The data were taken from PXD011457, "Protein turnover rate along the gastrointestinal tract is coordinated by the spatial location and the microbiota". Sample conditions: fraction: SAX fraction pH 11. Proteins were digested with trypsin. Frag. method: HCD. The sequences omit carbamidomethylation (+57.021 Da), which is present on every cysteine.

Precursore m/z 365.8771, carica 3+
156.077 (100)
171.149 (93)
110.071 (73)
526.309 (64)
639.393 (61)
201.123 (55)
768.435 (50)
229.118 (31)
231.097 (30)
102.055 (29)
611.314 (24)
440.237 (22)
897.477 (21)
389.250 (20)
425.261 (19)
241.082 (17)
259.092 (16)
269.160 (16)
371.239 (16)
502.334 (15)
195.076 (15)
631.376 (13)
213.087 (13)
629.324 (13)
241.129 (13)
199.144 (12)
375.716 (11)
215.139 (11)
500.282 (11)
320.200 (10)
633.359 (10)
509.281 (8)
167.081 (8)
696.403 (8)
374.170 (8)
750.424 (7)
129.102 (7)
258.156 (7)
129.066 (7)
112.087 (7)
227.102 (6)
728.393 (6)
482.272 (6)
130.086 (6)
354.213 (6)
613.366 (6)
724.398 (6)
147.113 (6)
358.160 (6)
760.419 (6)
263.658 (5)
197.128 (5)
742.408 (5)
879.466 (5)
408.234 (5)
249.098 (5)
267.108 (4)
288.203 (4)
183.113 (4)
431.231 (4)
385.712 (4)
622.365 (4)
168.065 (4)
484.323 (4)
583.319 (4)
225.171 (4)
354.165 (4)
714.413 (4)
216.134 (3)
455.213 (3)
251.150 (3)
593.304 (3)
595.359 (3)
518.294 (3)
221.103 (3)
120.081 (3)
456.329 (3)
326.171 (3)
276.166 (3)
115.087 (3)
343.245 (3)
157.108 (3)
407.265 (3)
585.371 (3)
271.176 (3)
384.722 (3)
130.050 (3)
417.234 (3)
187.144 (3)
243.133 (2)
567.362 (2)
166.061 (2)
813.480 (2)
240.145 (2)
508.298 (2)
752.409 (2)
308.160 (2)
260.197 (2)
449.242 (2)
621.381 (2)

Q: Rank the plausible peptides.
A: VVEELTRIH
Match confidence: 99%
Other contenders: n/a

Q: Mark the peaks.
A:
156.08 → y1
269.16 → y2
425.26 → y3
526.31 → y4
263.66 → y4^2+
639.39 → y5
320.20 → y5^2+
768.44 → y6
384.72 → y6^2+
897.48 → y7
449.24 → y7^2+
199.14 → b2
251.15 → y2-H2O
408.23 → y3-NH3
508.30 → y4-H2O
509.28 → y4-NH3
621.38 → y5-H2O
622.37 → y5-NH3
750.42 → y6-H2O
375.72 → y6-H2O^2+
879.47 → y7-H2O
440.24 → y7-H2O^2+
171.15 → a2
187.14 → internal-LT-CO
197.13 → internal-LT-H2O
201.12 → internal-VE-CO
215.14 → internal-LT
229.12 → internal-VE
231.10 → internal-EE-CO
240.15 → internal-TR-H2O
241.08 → internal-EE-H2O
243.13 → internal-EL
258.16 → internal-TR
259.09 → internal-EE
358.16 → internal-VEE
371.24 → internal-LTR
484.32 → internal-LTRI
500.28 → internal-ELTR
102.06 → E immonium
110.07 → H immonium
112.09 → R-NH3 immonium

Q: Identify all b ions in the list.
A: b2.

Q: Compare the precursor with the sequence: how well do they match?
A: theoretical_mz=365.8767; error=+1.0 ppm.

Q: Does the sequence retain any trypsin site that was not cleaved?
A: It contains 1, located after R7.

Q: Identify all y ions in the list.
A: y1, y2, y3, y4, y5, y6 and y7.